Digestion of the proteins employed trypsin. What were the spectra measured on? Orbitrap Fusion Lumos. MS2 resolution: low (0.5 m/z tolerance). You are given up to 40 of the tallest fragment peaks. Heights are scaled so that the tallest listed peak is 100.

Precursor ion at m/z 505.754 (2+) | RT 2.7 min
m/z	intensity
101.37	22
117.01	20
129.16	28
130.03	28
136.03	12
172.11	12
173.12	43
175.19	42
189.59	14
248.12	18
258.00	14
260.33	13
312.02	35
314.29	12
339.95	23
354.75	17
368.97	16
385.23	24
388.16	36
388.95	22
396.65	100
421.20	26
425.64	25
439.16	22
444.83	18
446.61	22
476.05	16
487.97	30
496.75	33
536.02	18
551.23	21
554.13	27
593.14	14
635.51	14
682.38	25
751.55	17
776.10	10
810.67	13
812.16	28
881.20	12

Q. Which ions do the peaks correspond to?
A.
* 175.19 = y1 +R
* 312.02 = y2 +H
* 554.13 = y4 +EL
* 682.38 = y5 +Q
* 810.67 = y6 +Q
* 439.16 = b4-H2O
* 173.12 = a2
* 496.75 = precursor-H2O++

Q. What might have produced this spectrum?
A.
1) EAQQELHR 99%